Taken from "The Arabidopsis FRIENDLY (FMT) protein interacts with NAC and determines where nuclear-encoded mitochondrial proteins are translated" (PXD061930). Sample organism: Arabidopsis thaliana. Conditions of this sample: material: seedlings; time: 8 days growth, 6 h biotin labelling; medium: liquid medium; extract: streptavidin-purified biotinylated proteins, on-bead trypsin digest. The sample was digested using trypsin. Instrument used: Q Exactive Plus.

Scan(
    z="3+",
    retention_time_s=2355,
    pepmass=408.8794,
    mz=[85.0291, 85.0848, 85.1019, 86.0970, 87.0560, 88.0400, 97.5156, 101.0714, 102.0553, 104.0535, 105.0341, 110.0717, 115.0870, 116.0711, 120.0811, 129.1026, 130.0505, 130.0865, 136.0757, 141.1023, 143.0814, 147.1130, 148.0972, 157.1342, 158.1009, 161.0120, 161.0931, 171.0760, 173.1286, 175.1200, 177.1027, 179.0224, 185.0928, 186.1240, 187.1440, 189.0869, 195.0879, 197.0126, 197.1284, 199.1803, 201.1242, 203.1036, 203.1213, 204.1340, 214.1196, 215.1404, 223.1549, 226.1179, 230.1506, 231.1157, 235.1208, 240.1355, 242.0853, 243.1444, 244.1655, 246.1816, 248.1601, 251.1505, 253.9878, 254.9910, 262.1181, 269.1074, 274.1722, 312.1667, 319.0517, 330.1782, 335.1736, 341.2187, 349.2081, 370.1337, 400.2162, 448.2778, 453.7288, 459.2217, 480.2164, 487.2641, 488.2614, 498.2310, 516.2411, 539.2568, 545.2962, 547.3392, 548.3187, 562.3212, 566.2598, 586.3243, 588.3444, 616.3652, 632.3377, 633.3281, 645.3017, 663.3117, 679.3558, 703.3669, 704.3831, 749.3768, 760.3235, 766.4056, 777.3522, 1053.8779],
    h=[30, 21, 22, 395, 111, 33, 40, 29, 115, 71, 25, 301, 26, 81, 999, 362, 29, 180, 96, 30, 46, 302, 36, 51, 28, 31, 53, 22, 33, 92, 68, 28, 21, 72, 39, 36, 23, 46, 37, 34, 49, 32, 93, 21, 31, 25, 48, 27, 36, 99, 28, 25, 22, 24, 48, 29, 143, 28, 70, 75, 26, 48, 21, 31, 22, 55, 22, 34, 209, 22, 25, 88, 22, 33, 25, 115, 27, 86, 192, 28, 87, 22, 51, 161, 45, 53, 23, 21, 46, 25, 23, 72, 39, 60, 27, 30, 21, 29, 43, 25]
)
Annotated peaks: 147.11 is y1; 248.16 is y2; 349.21 is y3; 448.28 is y4; 562.32 is y5; 766.41 is y7; 186.12 is b2; 243.14 is b3; 330.18 is b4; 459.22 is b5; 516.24 is b6; 663.31 is b7; 777.35 is b8; 129.10 is y1-H2O; 130.09 is y1-NH3; 230.15 is y2-H2O; 116.07 is y2-NH3^2+; 545.30 is y5-NH3; 749.38 is y7-NH3; 226.12 is b3-NH3; 312.17 is b4-H2O; 498.23 is b6-H2O; 645.30 is b7-H2O; 760.32 is b8-NH3; 173.13 is internal VT-CO; 185.09 is internal TT-H2O; 201.12 is internal VT; 203.10 is internal TT; 214.12 is internal NV; 262.12 is internal FN; 87.06 is imm N; 102.06 is imm E; 120.08 is imm F
Peptide candidates:
1. KGGSEGFNVTTK (99%)
Mods: none
Chemical formula: C52H85N15O19
Calculated mass: 1223.6146 Da
Precursor mass error: +1.4 ppm
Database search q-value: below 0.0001
Measured neutral mass: 1223.616 Da